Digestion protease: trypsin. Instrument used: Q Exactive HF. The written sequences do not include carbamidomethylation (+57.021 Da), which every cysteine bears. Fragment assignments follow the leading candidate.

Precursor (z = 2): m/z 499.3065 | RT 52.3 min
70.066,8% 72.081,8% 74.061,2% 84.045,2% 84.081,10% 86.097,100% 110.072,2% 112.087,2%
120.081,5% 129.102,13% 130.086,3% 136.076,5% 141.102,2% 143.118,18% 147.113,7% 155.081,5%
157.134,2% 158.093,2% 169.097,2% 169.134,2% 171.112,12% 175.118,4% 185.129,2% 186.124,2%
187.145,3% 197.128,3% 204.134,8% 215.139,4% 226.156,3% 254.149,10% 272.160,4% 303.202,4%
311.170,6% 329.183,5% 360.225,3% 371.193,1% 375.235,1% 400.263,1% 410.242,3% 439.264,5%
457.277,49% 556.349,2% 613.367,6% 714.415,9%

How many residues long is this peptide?
It contains 11 residues.

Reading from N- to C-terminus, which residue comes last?
The residue is lysine (K).

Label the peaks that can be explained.
immonium P 70.066
immonium V 72.081
immonium T 74.061
immonium K-NH3 84.081
immonium L/I 86.097
y1-H2O 129.102
y1-NH3 130.086
a2 143.118
y1 147.113
internal PG 155.081
internal VP-CO 169.134
b2 171.112
y2-H2O 186.124
internal IT-CO 187.145
internal VP 197.128
y2 204.134
internal IT 215.139
internal GVP 254.149
internal GIT 272.160
y3 303.202
internal GVPG 311.170
internal GITG 329.183
y4 360.225
y5 457.277
y6 556.349
y7 613.367
y8 714.415

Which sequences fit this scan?
LGITGVPGVGK (0.99)

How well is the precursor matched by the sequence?
Since the calculated m/z is 499.3057, the error works out to +1.7 ppm.